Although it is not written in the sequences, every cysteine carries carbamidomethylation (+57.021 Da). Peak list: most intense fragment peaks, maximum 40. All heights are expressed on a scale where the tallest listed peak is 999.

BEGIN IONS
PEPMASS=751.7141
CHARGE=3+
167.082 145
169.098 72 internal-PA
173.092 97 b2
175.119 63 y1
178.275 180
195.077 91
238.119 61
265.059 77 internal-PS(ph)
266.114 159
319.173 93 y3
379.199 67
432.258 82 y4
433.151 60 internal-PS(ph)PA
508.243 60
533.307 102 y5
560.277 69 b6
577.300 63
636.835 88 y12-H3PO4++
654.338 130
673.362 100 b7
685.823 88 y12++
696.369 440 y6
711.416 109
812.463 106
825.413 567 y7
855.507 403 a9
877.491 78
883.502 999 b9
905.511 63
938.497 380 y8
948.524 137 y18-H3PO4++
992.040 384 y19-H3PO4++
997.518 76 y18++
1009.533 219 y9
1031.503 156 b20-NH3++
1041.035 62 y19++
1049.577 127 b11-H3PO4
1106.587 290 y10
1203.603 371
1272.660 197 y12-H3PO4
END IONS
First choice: ATSSGRLPLPS(ph)PALEYTLGSR
P(correct): 99%
Mods: phosphorylation on S11
Molecular formula: C95H158N27O34P
Monoisotopic mass: 2252.1202 Da
Mass error: +0.1 ppm
Matched intensity: 76%
Neutral mass: 2252.120 Da

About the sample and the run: Species listed for the study: Saccharomyces cerevisiae and Homo sapiens. Sample details: extract: phosphopeptides (Fe(III)-IMAC enrichment). MS/MS acquired on Orbitrap Fusion Lumos.